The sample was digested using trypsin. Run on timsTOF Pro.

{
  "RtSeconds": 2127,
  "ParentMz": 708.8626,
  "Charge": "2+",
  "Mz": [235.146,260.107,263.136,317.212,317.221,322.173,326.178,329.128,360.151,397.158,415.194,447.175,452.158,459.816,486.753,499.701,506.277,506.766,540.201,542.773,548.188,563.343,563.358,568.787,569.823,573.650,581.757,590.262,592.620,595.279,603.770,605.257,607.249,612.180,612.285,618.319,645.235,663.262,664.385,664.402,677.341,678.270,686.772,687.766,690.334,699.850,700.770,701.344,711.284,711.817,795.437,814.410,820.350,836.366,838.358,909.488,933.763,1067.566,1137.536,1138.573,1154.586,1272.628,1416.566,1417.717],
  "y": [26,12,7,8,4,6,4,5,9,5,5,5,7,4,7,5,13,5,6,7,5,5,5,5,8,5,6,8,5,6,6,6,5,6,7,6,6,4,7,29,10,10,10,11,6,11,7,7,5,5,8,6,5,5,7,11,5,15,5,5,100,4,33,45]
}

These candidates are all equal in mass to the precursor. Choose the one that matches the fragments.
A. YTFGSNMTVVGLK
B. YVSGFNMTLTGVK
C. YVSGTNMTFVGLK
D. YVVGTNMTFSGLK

C; YVSGTNMTFVGLK. Count the b and y ions that match: 1 for A, 3 for B, 8 for C and 3 for D.

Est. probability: 99%
Marked peaks: 235.146 (a2) | 263.136 (b2) | 317.221 (y3) | 322.173 (a3) | 360.151 (internal SGTN) | 563.358 (y5) | 568.787 (y11-H2O++) | 605.257 (b6-NH3) | 618.319 (y12-H2O++) | 664.402 (y6) | 699.850 (precursor-H2O++) | 795.437 (y7) | 836.366 (b8-H2O) | 909.488 (y8) | 1067.566 (y10) | 1154.586 (y11)